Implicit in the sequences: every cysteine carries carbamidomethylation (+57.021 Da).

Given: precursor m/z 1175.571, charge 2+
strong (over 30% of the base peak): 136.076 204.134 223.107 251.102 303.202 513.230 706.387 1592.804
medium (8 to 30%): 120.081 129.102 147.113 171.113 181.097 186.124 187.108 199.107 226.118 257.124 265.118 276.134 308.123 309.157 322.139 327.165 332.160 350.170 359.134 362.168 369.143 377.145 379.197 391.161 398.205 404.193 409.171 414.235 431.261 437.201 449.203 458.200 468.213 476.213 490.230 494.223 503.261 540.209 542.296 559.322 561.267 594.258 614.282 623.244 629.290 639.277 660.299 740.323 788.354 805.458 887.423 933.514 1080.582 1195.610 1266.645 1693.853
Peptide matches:
#1 SYVSGYTPTQADFQVFQQVGK: near certain, 99%
PTMs: none
Chemical formula: C107H156N26O34
Calculated mass: 2349.1277 Da
Share of listed intensity explained: 85%
Taxon: Spodoptera frugiperda
Neutral mass: 2349.127 Da
Matched peaks: b2+ at 251.102 | a2+ at 223.107 | imm Y at 136.076 | y14+ at 1592.804 | y6+ at 706.387 | y2+ at 204.134 | y3+ at 303.202 | int. PTQAD at 513.230 | int. DFQ at 391.161 | b3+ at 350.170 | int. SGYT at 409.171 | int. FQ at 276.134 | int. SGY at 308.123 | int. PTQ at 327.165 | y7+ at 805.458 | y4+ at 431.261 | int. YT at 265.118 | y2-NH3+ at 187.108 | y9+ at 1080.582 | int. FQQ at 404.193 | y4-NH3+ at 414.235 | int. PTQ-H2O at 309.157 | y11+ at 1266.645 | y1-H2O+ at 129.102 | int. GYT at 322.139 | y5+ at 559.322 | imm F at 120.081 | y5-NH3+ at 542.296 | y10+ at 1195.610 | b5-H2O+ at 476.213 | int. TP at 199.107 | b3-H2O+ at 332.160 | int. PTQA at 398.205 | int. QVFQ at 503.261 | b5+ at 494.223 | int. YTP at 362.168 | y1+ at 147.113 | int. PTQADF at 660.299 | int. DFQV at 490.230 | y8+ at 933.514 | int. QQ at 257.124 | y2-H2O+ at 186.124 | int. TP-CO at 171.113 | y15+ at 1693.853 | b7-H2O+ at 740.323 | int. TP-H2O at 181.097 | b4+ at 437.201 | b6-H2O+ at 639.277

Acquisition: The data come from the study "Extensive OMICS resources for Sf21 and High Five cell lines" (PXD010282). The study covers Spodoptera frugiperda and Trichoplusia ni. Sample details: strain: Sf21; material: cells; extract: tryptic peptides, high pH reversed-phase prefractionated; method: MaxQuant Andromeda peak list, HCD FTMS. For digestion, trypsin was used. The software merged each recognised isotope cluster into one peak at charge 1.